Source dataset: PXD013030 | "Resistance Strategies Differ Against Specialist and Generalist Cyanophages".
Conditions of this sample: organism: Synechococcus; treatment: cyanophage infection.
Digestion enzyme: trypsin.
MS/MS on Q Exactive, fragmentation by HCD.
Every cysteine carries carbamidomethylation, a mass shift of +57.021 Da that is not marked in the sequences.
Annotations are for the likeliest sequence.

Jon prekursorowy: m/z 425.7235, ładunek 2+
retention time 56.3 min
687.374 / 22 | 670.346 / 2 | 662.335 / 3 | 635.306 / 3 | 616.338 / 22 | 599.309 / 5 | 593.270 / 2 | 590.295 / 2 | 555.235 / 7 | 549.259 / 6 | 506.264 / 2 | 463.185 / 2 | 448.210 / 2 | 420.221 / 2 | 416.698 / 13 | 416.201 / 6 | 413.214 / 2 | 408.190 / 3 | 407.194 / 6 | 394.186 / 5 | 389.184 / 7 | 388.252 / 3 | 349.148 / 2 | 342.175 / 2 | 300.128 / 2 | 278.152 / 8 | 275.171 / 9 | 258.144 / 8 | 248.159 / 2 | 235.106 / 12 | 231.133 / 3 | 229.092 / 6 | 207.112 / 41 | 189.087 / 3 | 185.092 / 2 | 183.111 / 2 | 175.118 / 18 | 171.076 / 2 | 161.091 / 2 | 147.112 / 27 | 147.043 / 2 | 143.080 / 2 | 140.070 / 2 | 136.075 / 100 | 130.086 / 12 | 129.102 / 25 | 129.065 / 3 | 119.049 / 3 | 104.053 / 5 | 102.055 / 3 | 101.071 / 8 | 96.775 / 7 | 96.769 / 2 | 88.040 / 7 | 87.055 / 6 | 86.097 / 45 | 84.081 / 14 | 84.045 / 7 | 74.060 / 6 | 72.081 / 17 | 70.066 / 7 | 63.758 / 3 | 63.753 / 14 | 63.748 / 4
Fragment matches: y1 +K at 147.112; y2 +Q at 275.171; y3 +L at 388.252; y5 +NN at 616.338; y6 +A at 687.374; b2 +YA at 235.106; b3 +N at 349.148; y1-H2O at 129.102; y1-NH3 at 130.086; y2-NH3 at 258.144; y5-NH3 at 599.309; y6-NH3 at 670.346; a2 at 207.112; int. NN at 229.092; int. ANN at 300.128; int. NNL at 342.175; int. ANNL at 413.214; Q-NH3 immonium at 84.045; K-NH3 immonium at 84.081; L/I immonium at 86.097; N immonium at 87.055; Q immonium at 101.071; Y immonium at 136.075
Likeliest peptide: YANNLQK
Posterior probability: 99%
Backbone bonds with an ion: 6 of 6; Neutral mass: 849.432 Da; Order taken from the database: none